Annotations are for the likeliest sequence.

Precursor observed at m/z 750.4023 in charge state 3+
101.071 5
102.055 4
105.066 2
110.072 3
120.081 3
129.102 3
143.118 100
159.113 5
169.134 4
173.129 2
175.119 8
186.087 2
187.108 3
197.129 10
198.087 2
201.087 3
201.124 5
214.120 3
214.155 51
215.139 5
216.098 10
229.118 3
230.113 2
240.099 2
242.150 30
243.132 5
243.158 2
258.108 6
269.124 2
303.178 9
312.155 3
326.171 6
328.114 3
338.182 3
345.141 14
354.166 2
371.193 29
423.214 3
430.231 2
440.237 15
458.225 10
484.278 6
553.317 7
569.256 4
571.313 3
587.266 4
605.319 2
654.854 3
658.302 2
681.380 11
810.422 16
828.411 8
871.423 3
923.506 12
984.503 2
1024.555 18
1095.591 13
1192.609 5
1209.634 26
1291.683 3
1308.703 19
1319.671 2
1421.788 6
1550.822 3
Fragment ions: {"a1": 143.118, "a2": 214.155, "b2": 242.150, "b3": 371.193, "y10": 1209.634, "y11": 1308.703, "y8": 1024.555, "y6": 810.422, "y3": 440.237, "int. SQE": 345.141, "y9": 1095.591, "y7": 923.506, "y5": 681.380, "int. SQ": 216.098, "int. ELSQ": 458.225, "int. TL-H2O": 197.129, "y2": 303.178, "y1": 175.119, "b7": 828.411, "y4": 553.317, "int. QE": 258.108, "y12": 1421.788, "b4": 484.278, "int. LS": 201.124, "int. TL": 215.139, "immonium Q": 101.071, "y10-NH3": 1192.609, "immonium E": 102.055, "y13": 1550.822, "y11-NH3": 1291.683, "immonium H": 110.072, "b5": 571.313, "int. AE": 201.087, "int. VN": 214.120, "y3-NH3": 423.214, "y11++": 654.854, "int. LS-CO": 173.129, "int. QE-CO": 230.113, "y10++": 605.319, "int. SQ-H2O": 198.087, "int. NA": 186.087, "int. QE-H2O": 240.099}
Candidates:
1. (+57.02)-LAELSQEIVNATLEQIHQR: medium, 70%
Neutral mass: 2248.185 Da

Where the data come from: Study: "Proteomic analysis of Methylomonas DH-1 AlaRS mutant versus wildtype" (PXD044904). The sample material stems from Methylomonas sp. Proteolytic enzyme: trypsin. Acquisition: HCD on Q Exactive Plus.